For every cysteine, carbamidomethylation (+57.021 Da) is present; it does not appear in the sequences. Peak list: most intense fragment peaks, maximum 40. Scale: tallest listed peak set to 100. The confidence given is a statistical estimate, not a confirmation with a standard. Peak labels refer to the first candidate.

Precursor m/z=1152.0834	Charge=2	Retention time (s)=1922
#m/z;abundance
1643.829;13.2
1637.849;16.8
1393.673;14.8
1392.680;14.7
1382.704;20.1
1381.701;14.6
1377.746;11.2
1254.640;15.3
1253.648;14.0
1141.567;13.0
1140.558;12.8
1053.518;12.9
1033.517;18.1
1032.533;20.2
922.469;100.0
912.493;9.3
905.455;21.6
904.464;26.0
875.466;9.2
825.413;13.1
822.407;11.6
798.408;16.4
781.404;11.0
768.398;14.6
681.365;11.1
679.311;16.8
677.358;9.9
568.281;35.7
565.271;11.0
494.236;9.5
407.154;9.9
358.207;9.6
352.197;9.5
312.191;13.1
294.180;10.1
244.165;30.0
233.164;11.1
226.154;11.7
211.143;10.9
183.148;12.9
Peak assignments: 244.165 is y2 | 358.207 is y3 | 568.281 is y5 | 681.365 is y6 | 768.398 is y7 | 825.413 is y8 | 922.469 is y9 | 1392.680 is y13 | 798.408 is b7 | 1140.558 is b10 | 1253.648 is b11 | 1381.701 is b12 | 226.154 is y2-H2O | 494.236 is y4-NH3 | 904.464 is y9-H2O | 183.148 is internal PI-CO | 211.143 is internal PI | 294.180 is internal PIT-H2O | 312.191 is internal PIT | 352.197 is internal ITH | 565.271 is internal PGSIGH[Oxidation] | 677.358 is internal PITHID | 1141.567 is b10 M+1 | 1382.704 is b12 M+1 | 1393.673 is y13 M+1
What it could be:
#1 VSYPITHIDNIQPGSIGH[Oxidation]NPK 75%
#2 something else 25%

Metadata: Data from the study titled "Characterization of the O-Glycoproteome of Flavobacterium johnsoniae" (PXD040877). The sample was obtained from Flavobacterium johnsoniae UW101. Sample conditions: strain: UW101; material: soluble fraction; extract: SDS-PAGE gel bands, trypsin digest. The sample was digested using trypsin. Instrument | Orbitrap Fusion Lumos.